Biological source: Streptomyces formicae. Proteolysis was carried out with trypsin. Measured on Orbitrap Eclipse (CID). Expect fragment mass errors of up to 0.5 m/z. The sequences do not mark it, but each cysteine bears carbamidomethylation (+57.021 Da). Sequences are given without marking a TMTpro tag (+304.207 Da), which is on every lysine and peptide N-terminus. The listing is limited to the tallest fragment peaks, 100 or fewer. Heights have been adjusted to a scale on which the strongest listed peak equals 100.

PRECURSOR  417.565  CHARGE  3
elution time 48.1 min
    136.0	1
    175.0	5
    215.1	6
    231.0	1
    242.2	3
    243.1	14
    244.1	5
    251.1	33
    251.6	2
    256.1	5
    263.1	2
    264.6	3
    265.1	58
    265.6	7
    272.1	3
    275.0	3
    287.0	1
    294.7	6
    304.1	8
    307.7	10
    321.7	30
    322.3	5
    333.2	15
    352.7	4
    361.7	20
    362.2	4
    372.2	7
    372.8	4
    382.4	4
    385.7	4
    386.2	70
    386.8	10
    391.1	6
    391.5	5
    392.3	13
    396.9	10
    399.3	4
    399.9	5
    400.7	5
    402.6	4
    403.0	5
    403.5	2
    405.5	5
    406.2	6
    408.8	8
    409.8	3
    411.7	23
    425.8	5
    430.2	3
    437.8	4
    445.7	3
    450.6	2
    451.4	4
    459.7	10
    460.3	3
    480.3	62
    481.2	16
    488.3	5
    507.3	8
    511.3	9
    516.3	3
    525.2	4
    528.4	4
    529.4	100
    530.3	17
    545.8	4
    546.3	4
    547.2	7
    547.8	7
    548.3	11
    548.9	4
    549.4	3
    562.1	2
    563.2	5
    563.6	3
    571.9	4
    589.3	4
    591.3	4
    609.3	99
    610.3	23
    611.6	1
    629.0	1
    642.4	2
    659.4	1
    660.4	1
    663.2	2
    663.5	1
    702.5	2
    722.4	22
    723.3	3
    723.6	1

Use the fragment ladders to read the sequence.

Precursor record: m/z 417.565 | charge 3+ | neutral mass 1249.673 Da.

y series, reading in from the C-terminus, initial value water plus a proton (19.018):
y1 175.0: +156.0 = R
y3 333.2: +158.2 = a gap (could be A + S, or G + T, in either order)
y4 480.3: +147.1 = F
y5 609.3: +129.0 = E
y6 722.4: +113.1 = L/I
Final y -> MH+: 528.3 = a gap (could be H + S, after taking off the terminal +304.21, in either order)

b series, N-terminal end first, starting from the mass of a proton (1.007):
b1 392.3: +391.3 = S with the terminal +304.21
b2 529.4: +137.1 = H
b3 642.4: +113.0 = L/I

That gives SHLEF{158.2}R; these steps do not settle the rest. I and L are not distinguished.

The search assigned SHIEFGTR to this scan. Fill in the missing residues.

GT weighs 158.069, for the gap of 158.2.
Total: 1249.674 Da calculated, 1249.673 Da from the precursor.

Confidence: 0.99
Fragment annotation: 175.0: y_1 | 265.1: b_2^2+ | 321.7: b_3^2+ | 333.2: y_3 | 361.7: y_6^2+ | 386.2: b_4^2+ | 392.3: b_1 | 411.7: p-H2O^3+ | 459.7: b_5^2+ | 480.3: y_4 | 481.2: y_4 isotope | 511.3: b_2-H2O | 529.4: b_2 | 530.3: b_2 isotope | 609.3: y_5 | 610.3: y_5 isotope | 642.4: b_3 | 722.4: y_6 | 723.3: y_6 isotope